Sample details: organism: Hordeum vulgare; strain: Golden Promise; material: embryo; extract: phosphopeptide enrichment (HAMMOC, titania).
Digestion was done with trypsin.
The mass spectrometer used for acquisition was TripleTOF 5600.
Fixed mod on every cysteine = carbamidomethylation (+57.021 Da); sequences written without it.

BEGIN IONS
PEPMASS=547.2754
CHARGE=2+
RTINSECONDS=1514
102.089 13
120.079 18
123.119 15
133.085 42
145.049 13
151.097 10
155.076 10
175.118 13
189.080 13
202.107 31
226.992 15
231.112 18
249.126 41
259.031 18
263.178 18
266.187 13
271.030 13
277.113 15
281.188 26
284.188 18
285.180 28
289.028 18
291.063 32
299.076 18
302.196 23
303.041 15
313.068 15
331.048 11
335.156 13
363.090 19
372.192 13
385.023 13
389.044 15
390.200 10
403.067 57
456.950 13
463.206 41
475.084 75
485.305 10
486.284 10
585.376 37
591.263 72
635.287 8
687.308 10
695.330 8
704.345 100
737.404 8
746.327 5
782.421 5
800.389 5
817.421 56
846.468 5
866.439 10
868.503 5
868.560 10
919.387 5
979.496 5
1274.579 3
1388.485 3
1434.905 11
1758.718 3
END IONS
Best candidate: EFLLQQCR
Reliability: 99%
Not ruled out: none close
Modified residues: only the fixed ones
Formula: C47H76N14O14S
Monoisotopic mass: 1092.5386 Da
Bonds covered: 5 of 7
Order not shown by the fragments: E1-F2, Q6-C7
Annotation: 120.079: imm. F; 175.118: y1; 277.113: b2; 372.192: b3-H2O; 390.200: b3; 463.206: y3; 591.263: y4; 704.345: y5; 817.421: y6